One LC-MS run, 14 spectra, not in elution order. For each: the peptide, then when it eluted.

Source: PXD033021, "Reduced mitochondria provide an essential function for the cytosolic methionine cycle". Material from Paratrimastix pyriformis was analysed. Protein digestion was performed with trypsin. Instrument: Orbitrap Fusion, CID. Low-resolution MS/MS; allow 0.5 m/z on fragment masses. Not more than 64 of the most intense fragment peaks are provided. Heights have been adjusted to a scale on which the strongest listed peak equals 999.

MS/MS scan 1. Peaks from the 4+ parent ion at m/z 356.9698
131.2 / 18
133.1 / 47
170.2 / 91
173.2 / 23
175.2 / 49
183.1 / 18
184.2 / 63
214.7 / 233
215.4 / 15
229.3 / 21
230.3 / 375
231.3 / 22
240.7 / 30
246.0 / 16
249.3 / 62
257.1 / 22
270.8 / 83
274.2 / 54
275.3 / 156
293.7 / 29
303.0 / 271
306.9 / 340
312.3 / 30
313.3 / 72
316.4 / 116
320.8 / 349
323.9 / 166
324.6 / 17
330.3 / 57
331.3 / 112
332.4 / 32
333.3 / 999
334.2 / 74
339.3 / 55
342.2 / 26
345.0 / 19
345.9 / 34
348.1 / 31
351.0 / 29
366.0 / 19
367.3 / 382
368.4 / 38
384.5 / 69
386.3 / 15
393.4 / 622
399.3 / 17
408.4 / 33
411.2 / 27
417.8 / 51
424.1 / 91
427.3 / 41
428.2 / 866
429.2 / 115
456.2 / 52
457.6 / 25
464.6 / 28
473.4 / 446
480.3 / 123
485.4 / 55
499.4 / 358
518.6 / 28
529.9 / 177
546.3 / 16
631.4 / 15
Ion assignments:
| m/z | ion |
|---|---|
| 333.3 | b4 3+ |
| 428.2 | y4 |
| 393.4 | y5 2+ |
| 473.4 | y6 2+ |
| 367.3 | b1 |
| 499.4 | b4 2+ |
| 320.8 | b3 2+ |
| 214.7 | y4 2+ |
| 529.9 | y7 2+ |
| 480.3 | b2 |
| 429.2 | y4 isotope |
| 331.3 | y3 |
| 339.3 | a1 |
| 274.2 | y2 |
| 175.2 | y1 |
| 368.4 | b1 isotope |
Possible peptides:
1. (+229.16)-HLC(+57.02)K(+229.16)PGVR [0.99]
Elution time: 44.1 minutes

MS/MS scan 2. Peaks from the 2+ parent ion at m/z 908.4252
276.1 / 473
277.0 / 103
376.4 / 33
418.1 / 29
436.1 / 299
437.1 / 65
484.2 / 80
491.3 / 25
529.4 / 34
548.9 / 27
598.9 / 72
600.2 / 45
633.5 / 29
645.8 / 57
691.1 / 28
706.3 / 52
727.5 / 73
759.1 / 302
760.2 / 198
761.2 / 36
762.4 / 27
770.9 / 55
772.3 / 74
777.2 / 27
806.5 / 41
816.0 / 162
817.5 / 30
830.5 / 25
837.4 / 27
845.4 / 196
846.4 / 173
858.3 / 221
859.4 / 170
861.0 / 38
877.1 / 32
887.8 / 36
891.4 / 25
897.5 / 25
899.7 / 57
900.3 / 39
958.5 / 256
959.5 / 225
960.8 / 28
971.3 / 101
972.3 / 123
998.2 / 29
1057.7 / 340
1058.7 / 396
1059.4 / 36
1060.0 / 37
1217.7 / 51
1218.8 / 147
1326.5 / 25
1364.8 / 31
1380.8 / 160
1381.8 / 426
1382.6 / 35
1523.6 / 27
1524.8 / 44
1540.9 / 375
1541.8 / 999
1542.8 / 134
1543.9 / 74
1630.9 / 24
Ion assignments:
| m/z | ion |
|---|---|
| 276.1 | y2 |
| 1540.9 | b11 |
| 1057.7 | b8 |
| 759.1 | y5 |
| 436.1 | y3 |
| 958.5 | b7 |
| 858.3 | y6 |
| 845.4 | b6 |
| 1380.8 | b10 |
| 971.3 | y7 |
| 437.1 | y3 isotope |
| 1217.7 | b9 |
| 817.5 | a6 |
| 418.1 | y3-H2O |
| 491.3 | b2 |
Possible peptides:
1. (+229.16)-FNGPSIIVC(+57.02)YC(+57.02)PC(+57.02) [0.99]
Elution time: 143.5 minutes

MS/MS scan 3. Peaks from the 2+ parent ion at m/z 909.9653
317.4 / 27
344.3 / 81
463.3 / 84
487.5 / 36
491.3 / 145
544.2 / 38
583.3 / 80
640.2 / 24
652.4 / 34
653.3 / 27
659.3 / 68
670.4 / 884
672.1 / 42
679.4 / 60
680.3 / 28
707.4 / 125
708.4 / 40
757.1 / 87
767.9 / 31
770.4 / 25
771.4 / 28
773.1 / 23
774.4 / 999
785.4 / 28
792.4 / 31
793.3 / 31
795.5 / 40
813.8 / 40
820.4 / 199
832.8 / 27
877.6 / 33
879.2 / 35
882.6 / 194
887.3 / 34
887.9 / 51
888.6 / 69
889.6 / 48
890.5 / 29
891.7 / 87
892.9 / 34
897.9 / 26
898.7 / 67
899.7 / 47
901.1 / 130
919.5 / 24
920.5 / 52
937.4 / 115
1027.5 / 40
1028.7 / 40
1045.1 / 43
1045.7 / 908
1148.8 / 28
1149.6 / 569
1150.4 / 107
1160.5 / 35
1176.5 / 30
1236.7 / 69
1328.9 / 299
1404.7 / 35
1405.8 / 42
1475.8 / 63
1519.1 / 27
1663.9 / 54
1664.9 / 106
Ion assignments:
| m/z | ion |
|---|---|
| 774.4 | b5 |
| 1045.7 | y9 |
| 670.4 | y6 |
| 1149.6 | b8 |
| 1328.9 | y12 |
| 882.6 | y8 |
| 491.3 | b2 |
| 901.1 | p-H2O 2+ |
| 937.4 | b6 |
| 463.3 | a2 |
| 344.3 | b1 |
| 583.3 | y5 |
| 1236.7 | b9 |
| 659.3 | b4 |
| 1475.8 | y13 |
| 920.5 | b6-NH3 |
| 1027.5 | y9-H2O |
| 1160.5 | y10 |
| 652.4 | y6-H2O |
| 785.4 | y7 |
| 919.5 | b6-H2O |
Possible peptides:
1. (+229.16)-NFPADYPDSPPTLR [0.99]
Elution time: 101.2 minutes

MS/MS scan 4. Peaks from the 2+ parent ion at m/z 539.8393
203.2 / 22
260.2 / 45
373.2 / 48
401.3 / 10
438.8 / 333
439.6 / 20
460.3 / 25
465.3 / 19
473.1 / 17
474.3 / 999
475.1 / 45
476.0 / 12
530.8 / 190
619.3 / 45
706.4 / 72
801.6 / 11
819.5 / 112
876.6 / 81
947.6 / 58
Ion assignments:
| m/z | ion |
|---|---|
| 530.8 | p-H2O 2+ |
| 819.5 | b5 |
| 876.6 | b6 |
| 706.4 | b4 |
| 947.6 | b7 |
| 373.2 | y4 |
| 260.2 | y3 |
| 619.3 | b3 |
| 460.3 | y5 |
| 203.2 | y2 |
Possible peptides:
1. (+229.16)-YLLSIGAL [0.99]
Elution time: 159.8 minutes

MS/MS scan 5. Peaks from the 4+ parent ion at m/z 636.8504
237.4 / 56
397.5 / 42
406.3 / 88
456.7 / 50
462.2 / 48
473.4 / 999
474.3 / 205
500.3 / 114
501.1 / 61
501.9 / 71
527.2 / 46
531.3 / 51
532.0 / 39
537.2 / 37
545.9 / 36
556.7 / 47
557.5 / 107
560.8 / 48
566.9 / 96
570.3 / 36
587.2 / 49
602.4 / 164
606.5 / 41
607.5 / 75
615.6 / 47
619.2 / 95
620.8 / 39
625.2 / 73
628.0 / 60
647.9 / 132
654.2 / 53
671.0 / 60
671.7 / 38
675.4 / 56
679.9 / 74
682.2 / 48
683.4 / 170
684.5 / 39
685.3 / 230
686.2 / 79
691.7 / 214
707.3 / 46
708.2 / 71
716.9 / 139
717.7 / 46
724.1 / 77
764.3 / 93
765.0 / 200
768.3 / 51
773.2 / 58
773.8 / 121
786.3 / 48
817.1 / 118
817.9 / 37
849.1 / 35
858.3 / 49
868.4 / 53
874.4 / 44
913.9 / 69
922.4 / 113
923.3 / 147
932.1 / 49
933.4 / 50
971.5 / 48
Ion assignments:
| m/z | ion |
|---|---|
| 473.4 | y2 |
| 474.3 | y2 isotope |
| 683.4 | y4 |
| 602.4 | b11 2+ |
| 716.9 | b13 2+ |
| 773.8 | b14 2+ |
| 817.1 | b15 2+ |
| 500.3 | y7 2+ |
| 922.4 | b17-H2O 2+ |
| 566.9 | b10 2+ |
| 406.3 | y5 2+ |
| 933.4 | b8 |
| 786.3 | b7 |
| 684.5 | y4 isotope |
Possible peptides:
1. VDTIDELFQAAQTLSTQPLPK(+229.16) [0.99]
Elution time: 174.4 minutes

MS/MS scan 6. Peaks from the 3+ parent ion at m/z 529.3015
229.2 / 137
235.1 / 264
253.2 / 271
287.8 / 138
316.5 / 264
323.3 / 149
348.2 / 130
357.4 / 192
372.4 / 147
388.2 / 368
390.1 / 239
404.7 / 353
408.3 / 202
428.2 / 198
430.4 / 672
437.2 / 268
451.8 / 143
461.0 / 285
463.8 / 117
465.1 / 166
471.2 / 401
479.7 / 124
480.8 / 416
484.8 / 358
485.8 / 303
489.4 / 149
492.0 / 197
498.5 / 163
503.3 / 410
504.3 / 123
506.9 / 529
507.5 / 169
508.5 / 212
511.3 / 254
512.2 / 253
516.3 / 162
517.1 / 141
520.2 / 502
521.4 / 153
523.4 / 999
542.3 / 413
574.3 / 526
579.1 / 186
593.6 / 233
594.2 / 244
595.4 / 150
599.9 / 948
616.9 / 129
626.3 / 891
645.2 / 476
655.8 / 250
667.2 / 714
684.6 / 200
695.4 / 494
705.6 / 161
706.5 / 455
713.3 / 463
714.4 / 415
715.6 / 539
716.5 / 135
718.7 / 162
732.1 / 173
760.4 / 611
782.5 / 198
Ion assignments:
| m/z | ion |
|---|---|
| 523.4 | p-H2O 3+ |
| 626.3 | b4 |
| 667.2 | b11 2+ |
| 430.4 | b2 |
| 760.4 | y7 |
| 506.9 | b8 2+ |
| 574.3 | y5 |
| 645.2 | y6 |
| 713.3 | b5 |
| 480.8 | y9 2+ |
| 542.3 | b9 2+ |
| 503.3 | y4 |
| 471.2 | b7 2+ |
| 253.2 | y2 |
| 437.2 | y8 2+ |
| 235.1 | y2-H2O |
| 390.1 | y3 |
| 323.3 | y6 2+ |
| 287.8 | y5 2+ |
| 504.3 | y4 isotope |
Possible peptides:
1. (+229.16)-TVPVSLDAALHPH [0.99]
Elution time: 97.8 minutes

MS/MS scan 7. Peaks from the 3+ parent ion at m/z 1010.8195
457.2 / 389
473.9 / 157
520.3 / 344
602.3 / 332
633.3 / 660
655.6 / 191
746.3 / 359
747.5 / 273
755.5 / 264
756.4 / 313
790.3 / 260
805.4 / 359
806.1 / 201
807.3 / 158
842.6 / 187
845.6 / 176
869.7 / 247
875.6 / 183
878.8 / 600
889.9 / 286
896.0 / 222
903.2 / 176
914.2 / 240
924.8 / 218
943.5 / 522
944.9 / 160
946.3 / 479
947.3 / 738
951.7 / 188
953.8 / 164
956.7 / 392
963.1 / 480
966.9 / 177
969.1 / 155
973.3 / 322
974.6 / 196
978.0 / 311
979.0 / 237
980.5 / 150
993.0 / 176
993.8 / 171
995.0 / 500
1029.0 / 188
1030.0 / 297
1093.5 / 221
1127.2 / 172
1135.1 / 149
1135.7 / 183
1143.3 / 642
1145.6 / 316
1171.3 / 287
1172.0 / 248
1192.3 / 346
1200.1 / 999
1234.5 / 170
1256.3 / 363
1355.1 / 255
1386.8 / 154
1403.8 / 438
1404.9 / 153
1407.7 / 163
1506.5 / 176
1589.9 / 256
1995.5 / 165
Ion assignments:
| m/z | ion |
|---|---|
| 633.3 | y5 |
| 1143.3 | b18 2+ |
| 878.8 | b13 2+ |
| 943.5 | b14 2+ |
| 963.1 | b15-H2O 2+ |
| 1403.8 | y12 |
| 457.2 | b2 |
| 1256.3 | b20 2+ |
| 746.3 | y6 |
| 805.4 | b12-H2O 2+ |
| 520.3 | y4 |
| 973.3 | y8 |
| 1145.6 | y10 |
| 790.3 | b5 |
| 1589.9 | y14 |
| 1093.5 | b17 2+ |
| 845.6 | y7 |
| 1404.9 | y12 isotope |
Possible peptides:
1. (+229.16)-NIPVHC(+57.02)SPC(+57.02)FSVEEGDQVIIGQC(+57.02)R [0.99]
Elution time: 106.2 minutes

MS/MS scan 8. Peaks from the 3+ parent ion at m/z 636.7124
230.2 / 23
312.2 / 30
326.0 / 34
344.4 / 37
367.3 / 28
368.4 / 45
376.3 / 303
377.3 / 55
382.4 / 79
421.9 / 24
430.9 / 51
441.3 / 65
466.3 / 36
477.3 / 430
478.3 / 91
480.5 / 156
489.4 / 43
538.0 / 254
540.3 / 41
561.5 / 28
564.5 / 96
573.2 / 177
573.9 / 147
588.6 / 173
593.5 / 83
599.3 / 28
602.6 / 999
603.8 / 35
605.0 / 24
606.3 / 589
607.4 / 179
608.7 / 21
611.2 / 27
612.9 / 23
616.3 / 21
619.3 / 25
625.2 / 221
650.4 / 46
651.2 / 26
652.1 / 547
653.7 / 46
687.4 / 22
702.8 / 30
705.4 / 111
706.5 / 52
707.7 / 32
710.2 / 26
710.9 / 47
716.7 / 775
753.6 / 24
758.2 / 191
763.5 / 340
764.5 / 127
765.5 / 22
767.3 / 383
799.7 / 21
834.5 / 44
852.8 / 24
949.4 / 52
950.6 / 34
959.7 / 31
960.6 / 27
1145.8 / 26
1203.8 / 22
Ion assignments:
| m/z | ion |
|---|---|
| 602.6 | b9 2+ |
| 716.7 | b11 2+ |
| 606.3 | y3 |
| 652.1 | b10 2+ |
| 477.3 | y2 |
| 767.3 | b12 2+ |
| 763.5 | b5 |
| 376.3 | y1 |
| 538.0 | b8 2+ |
| 758.2 | b12-H2O 2+ |
| 607.4 | y3 isotope |
| 573.2 | y8 2+ |
| 480.5 | b7 2+ |
| 764.5 | b5 isotope |
| 705.4 | y4 |
| 564.5 | y8-H2O 2+ |
| 478.3 | y2 isotope |
| 593.5 | b9-H2O 2+ or b3 |
| 377.3 | y1 isotope |
| 706.5 | y4 isotope |
| 430.9 | b6 2+ |
| 650.4 | b4 |
| 834.5 | y5 |
| 959.7 | b7 |
| 367.3 | b1 |
| 651.2 | b4 isotope |
| 1203.8 | b9 |
| 687.4 | y4-H2O |
Possible peptides:
1. (+229.16)-HLIGLPVDEVETK(+229.16) [0.99]
Elution time: 102.3 minutes

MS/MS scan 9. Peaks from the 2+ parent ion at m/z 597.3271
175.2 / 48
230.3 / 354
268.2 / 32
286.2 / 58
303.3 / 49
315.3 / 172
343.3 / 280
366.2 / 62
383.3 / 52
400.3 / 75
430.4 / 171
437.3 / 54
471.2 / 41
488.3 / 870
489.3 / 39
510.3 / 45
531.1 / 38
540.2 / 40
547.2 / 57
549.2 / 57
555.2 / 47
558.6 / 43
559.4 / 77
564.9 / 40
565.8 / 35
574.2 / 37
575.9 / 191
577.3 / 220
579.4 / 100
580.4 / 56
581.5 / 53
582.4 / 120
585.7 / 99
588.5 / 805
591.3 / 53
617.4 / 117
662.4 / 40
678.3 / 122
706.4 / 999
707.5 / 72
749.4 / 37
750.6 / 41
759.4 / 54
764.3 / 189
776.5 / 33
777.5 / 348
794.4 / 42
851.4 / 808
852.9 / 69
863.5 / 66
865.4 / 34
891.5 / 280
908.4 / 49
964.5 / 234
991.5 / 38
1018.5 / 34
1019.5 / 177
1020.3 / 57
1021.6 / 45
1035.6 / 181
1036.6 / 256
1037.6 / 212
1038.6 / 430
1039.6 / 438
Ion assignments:
| m/z | ion |
|---|---|
| 706.4 | b4 |
| 488.3 | y4 |
| 851.4 | y7 |
| 588.5 | p-H2O 2+ |
| 777.5 | b5 |
| 343.3 | b1 |
| 891.5 | b6 |
| 577.3 | b3 |
| 764.3 | y6 |
| 1019.5 | b7 |
| 315.3 | a1 |
| 430.4 | b2 |
| 617.4 | y5 |
| 559.4 | b3-H2O |
| 400.3 | y3-NH3 |
| 707.5 | b4 isotope |
| 863.5 | a6 |
| 286.2 | y2-NH3 |
| 759.4 | b5-H2O |
| 303.3 | y2 |
| 175.2 | y1 |
| 471.2 | y4-NH3 |
| 489.3 | y4 isotope |
Possible peptides:
1. (+229.16)-LSFEANQR [0.99]
Elution time: 70.3 minutes

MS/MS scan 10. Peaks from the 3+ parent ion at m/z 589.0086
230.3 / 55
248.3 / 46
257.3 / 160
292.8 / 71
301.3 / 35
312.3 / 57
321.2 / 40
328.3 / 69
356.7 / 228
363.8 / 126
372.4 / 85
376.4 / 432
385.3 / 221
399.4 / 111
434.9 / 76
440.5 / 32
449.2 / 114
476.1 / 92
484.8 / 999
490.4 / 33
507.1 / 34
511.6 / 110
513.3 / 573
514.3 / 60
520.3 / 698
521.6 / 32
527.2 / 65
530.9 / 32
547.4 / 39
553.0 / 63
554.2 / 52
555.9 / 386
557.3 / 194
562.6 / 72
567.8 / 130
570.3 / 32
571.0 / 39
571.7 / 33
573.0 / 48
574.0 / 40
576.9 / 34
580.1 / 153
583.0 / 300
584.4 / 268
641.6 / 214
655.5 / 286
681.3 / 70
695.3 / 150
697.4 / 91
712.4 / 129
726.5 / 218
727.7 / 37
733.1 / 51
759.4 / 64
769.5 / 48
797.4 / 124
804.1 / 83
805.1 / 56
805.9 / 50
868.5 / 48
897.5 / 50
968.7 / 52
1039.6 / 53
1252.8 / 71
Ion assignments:
| m/z | ion |
|---|---|
| 484.8 | b9 2+ |
| 520.3 | b10 2+ |
| 513.3 | y2 |
| 376.4 | y1 |
| 555.9 | b11 2+ |
| 583.0 | p-H2O 3+ |
| 655.5 | y4 |
| 584.4 | y3 |
| 356.7 | b6 2+ |
| 385.3 | b7 2+ |
| 726.5 | y5 |
| 257.3 | y2 2+ |
| 695.3 | b14 2+ |
| 712.4 | b6 |
| 363.8 | y5 2+ |
| 797.4 | y6 |
| 449.2 | b8 2+ |
| 399.4 | y6 2+ or y11 3+ |
| 511.6 | b10-H2O 2+ |
| 697.4 | y13 2+ |
| 372.4 | b2 |
| 434.9 | y7 2+ |
| 1252.8 | b13 |
| 292.8 | y3 2+ |
| 328.3 | y4 2+ |
| 514.3 | y2 isotope |
| 1039.6 | b10 |
| 968.7 | b9 |
| 733.1 | y14 2+ |
| 897.5 | b8 |
| 769.5 | b7 |
| 868.5 | y7 |
| 727.7 | y5 isotope |
| 301.3 | b1 |
| 570.3 | b4 |
Possible peptides:
1. (+229.16)-AAPTAAGQAAAAAHK(+229.16) [0.99]
Elution time: 55.6 minutes

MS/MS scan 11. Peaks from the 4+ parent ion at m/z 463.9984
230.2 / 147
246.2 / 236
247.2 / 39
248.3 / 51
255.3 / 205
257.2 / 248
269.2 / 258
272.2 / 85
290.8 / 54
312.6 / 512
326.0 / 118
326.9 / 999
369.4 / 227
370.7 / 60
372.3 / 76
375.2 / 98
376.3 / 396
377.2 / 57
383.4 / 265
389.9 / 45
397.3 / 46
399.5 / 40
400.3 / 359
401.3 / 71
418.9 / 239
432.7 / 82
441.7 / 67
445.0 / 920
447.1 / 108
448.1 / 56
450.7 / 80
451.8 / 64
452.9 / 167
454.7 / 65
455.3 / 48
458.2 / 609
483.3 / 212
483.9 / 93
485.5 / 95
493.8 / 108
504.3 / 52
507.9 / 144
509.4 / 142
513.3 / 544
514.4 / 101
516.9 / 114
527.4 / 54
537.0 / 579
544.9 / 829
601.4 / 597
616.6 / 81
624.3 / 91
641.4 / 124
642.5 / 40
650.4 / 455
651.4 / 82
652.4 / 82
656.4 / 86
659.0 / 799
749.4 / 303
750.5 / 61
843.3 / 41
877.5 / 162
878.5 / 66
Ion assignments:
| m/z | ion |
|---|---|
| 326.9 | b4 2+ |
| 445.0 | y7 2+ |
| 544.9 | y9 2+ |
| 659.0 | y11 2+ |
| 601.4 | y10 2+ |
| 537.0 | b12 3+ |
| 400.3 | b2 |
| 383.4 | b5 2+ |
| 269.2 | b3 2+ |
| 418.9 | b6 2+ |
| 246.2 | y2 |
| 483.3 | b7 2+ |
| 509.4 | y8 2+ or a3 |
| 375.2 | y3 |
| 485.5 | y12 3+ |
| 652.4 | b4 |
| 372.3 | a2 |
| 401.3 | b2 isotope |
| 504.3 | y4 |
Possible peptides:
1. (+229.16)-GIHDIAELRDEEAR [0.99]
Elution time: 67.4 minutes

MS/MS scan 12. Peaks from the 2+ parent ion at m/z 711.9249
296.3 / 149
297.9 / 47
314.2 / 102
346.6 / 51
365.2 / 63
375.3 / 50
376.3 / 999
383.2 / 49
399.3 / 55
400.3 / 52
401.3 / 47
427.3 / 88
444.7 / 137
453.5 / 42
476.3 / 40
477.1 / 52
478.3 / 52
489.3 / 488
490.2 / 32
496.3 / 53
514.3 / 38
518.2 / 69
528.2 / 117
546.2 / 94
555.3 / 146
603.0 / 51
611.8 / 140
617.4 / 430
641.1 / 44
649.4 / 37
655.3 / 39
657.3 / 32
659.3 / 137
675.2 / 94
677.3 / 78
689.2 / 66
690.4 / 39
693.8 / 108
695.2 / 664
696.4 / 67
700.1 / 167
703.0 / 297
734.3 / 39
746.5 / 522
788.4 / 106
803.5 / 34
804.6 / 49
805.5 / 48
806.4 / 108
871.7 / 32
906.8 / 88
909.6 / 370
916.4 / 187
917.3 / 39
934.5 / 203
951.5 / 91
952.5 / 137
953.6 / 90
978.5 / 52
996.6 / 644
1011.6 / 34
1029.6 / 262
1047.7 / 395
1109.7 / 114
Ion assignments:
| m/z | ion |
|---|---|
| 376.3 | y1 |
| 996.6 | y6 |
| 746.5 | y4 |
| 489.3 | y2 |
| 617.4 | y3 |
| 1047.7 | b9 |
| 909.6 | y5 |
| 703.0 | p-H2O 2+ |
| 1029.6 | b9-H2O |
| 934.5 | b8 |
| 916.4 | b8-H2O |
| 296.3 | b3-H2O |
| 555.3 | y7 2+ |
| 611.8 | y8 2+ |
| 659.3 | b6-H2O |
| 1109.7 | y7 |
| 806.4 | b7 |
| 788.4 | b7-H2O |
| 314.2 | b3 |
| 427.3 | b4 |
| 677.3 | b6 |
| 399.3 | a4 |
| 496.3 | b5-H2O |
| 978.5 | y6-H2O |
| 917.3 | b8-H2O isotope |
| 514.3 | b5 |
| 649.4 | a6 |
| 490.2 | y2 isotope |
Possible peptides:
1. ISILSYEQIK(+229.16) [0.99]
Elution time: 106.1 minutes

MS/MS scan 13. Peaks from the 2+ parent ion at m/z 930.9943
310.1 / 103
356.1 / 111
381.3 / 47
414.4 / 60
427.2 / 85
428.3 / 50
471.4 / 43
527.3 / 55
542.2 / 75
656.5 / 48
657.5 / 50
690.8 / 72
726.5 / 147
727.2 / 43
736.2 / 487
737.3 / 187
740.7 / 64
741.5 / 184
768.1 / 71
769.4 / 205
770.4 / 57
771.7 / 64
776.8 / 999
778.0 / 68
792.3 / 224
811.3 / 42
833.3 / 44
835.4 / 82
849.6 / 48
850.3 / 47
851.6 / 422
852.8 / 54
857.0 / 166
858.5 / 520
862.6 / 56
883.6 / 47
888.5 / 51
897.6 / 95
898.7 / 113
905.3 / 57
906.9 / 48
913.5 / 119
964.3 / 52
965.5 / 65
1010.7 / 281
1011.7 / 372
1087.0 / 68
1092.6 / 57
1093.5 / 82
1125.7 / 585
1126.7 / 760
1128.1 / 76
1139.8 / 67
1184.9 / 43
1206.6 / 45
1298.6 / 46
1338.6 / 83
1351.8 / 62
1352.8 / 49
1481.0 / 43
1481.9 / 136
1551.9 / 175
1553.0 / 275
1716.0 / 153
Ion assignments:
| m/z | ion |
|---|---|
| 1125.7 | b8 |
| 736.2 | y6 |
| 851.6 | y7 |
| 1010.7 | b7 |
| 769.4 | b5 |
| 737.3 | y6 isotope |
| 741.5 | a5 |
| 1551.9 | b12 |
| 310.1 | y2 |
| 897.6 | b6 |
| 1351.8 | b10 |
| 414.4 | b2 |
| 1092.6 | y9 |
| 770.4 | b5 isotope |
| 527.3 | b3 |
| 964.3 | y8 |
| 1352.8 | b10 isotope |
| 656.5 | b4 |
| 381.3 | y3 |
| 833.3 | y7-H2O |
| 1481.0 | b11 |
Possible peptides:
1. (+229.16)-ALLELQLDPEEAYQ [0.99]
Elution time: 159.6 minutes

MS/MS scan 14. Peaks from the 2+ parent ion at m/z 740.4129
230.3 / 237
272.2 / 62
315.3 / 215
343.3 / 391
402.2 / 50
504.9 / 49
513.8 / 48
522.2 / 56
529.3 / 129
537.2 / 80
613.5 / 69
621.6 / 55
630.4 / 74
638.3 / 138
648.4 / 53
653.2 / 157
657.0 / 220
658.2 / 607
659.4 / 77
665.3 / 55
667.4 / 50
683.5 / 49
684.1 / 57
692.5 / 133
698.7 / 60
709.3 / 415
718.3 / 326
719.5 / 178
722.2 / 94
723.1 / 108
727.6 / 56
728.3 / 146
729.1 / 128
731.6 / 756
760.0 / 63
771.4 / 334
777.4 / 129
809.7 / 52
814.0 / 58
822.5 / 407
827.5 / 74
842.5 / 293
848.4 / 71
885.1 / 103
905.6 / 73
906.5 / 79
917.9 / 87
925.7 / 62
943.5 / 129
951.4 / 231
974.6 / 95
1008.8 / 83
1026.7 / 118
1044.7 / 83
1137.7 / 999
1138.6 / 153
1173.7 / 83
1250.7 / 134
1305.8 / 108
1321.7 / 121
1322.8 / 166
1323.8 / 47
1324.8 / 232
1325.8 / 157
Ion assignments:
| m/z | ion |
|---|---|
| 1137.7 | y9 |
| 731.6 | p-H2O 2+ |
| 658.2 | b3 |
| 709.3 | y6 |
| 822.5 | y7 |
| 343.3 | b1 |
| 771.4 | b4 |
| 842.5 | b5 |
| 951.4 | y8 |
| 315.3 | a1 |
| 1138.6 | y9 isotope |
| 638.3 | y5 |
| 943.5 | b6 |
| 529.3 | b2 |
| 1305.8 | b9 |
| 1173.7 | b8-H2O |
| 1044.7 | b7 |
| 537.2 | y4 |
| 659.4 | b3 isotope |
| 630.4 | a3 |
| 272.2 | y2-NH3 |
Possible peptides:
1. (+229.16)-IWEIATTFNR [0.99]
Elution time: 131.3 minutes